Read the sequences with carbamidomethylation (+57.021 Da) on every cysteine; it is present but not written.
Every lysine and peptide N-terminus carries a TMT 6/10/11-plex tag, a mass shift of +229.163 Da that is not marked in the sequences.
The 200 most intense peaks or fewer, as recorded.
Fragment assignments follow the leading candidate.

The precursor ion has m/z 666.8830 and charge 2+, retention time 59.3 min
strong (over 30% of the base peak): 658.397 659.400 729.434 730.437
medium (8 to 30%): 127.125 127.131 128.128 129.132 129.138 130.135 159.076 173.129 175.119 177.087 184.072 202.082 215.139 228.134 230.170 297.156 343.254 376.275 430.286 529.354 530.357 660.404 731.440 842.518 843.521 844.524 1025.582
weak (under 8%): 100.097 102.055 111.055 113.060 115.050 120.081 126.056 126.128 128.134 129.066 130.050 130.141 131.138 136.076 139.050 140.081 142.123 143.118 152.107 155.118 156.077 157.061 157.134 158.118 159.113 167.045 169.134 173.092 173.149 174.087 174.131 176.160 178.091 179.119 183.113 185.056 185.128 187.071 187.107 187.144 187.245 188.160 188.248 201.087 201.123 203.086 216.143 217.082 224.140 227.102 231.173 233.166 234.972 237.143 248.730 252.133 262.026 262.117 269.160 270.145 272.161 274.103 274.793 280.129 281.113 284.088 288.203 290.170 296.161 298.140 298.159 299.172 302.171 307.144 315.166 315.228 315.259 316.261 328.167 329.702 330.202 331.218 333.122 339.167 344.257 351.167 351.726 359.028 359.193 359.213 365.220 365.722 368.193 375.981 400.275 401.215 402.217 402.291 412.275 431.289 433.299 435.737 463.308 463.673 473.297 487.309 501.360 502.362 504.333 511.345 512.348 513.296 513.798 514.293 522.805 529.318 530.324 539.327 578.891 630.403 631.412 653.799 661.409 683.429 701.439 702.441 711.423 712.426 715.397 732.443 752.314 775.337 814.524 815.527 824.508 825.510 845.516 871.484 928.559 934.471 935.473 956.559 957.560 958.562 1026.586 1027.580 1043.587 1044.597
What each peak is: 177.09 (y2 +TG), 290.17 (y3 +L), 343.25 (b1 +L), 430.29 (b2 +S), 529.35 (b3 +V), 658.40 (b4 +E), 729.43 (b5 +A), 842.52 (b6 +L), 956.56 (b7 +N), 1043.59 (b8 +S), 159.08 (y2-H2O), 272.16 (y3-H2O), 359.19 (y4-H2O), 412.28 (b2-H2O), 511.35 (b3-H2O), 711.42 (b5-H2O), 824.51 (b6-H2O), 1025.58 (b8-H2O), 315.26 (a1), 402.29 (a2), 501.36 (a3), 630.40 (a4), 701.44 (a5), 814.52 (a6), 157.13 (internal AL-CO), 159.11 (internal SV-CO), 173.09 (internal EA-CO), 173.13 (internal SL-CO), 174.09 (internal NS-CO), 183.11 (internal SL-H2O), 184.07 (internal NS-H2O), 185.13 (internal AL), 187.11 (internal SV), 187.14 (internal LT-CO), 201.09 (internal EA), 201.12 (internal SL), 202.08 (internal NS), 215.14 (internal LT), 228.13 (internal LN), 297.16 (internal LNS-H2O), 299.17 (internal ALN), 302.17 (internal SLT), 315.17 (internal LNS), 102.06 (imm E), 230.17 (whole tag), 126.13 (reporter ion), 127.13 (reporter ion), 127.13 (reporter ion), 128.13 (reporter ion), 128.13 (reporter ion), 129.13 (reporter ion), 129.14 (reporter ion), 130.14 (reporter ion), 130.14 (reporter ion), 131.14 (reporter ion), 174.13 (internal SL-CO iso1), 178.09 (y2 iso1), 203.09 (internal NS iso1), 216.14 (internal LT iso1), 231.17 (whole tag iso1), 298.16 (internal LNS-H2O iso1), 316.26 (a1 iso1), 344.26 (b1 iso1), 431.29 (b2 iso1), 502.36 (a3 iso1), 512.35 (b3-H2O iso1), 530.36 (b3 iso1), 631.41 (a4 iso1), 659.40 (b4 iso1), 660.40 (b4 iso2), 661.41 (b4 iso3), 702.44 (a5 iso1), 712.43 (b5-H2O iso1), 730.44 (b5 iso1), 731.44 (b5 iso2), 732.44 (b5 iso3), 825.51 (b6-H2O iso1), 843.52 (b6 iso1), 844.52 (b6 iso2), 957.56 (b7 iso1), 958.56 (b7 iso2), 1026.59 (b8-H2O iso1), 1027.58 (b8-H2O iso2), 1044.60 (b8 iso1)
Suggested sequence: LSVEALNSLTG
How sure: secure
PTMs: only the fixed ones
Precursor error: +1.1 ppm
Intensity explained: 80%
Bond coverage: 9 of 10
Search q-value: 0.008
Species: Mus musculus
Observed mass: 1331.751 Da
Cleavage: one end was not made by the enzyme
Order taken from the database: T10-G11

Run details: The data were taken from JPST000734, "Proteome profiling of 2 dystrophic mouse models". Taxonomy: Mus musculus. Experimental condition: strain: C57BL/6 background; material: tibialis anterior muscle; health: mixed: healthy and Duchenne muscular dystrophy models; time: 16 weeks of age; multiplexed genotypes: wild type, mdx, mdx52 (3 mice each); fraction: IEF fraction 15. Proteins were cut into peptides with trypsin. MS/MS on Q Exactive, fragmentation by HCD.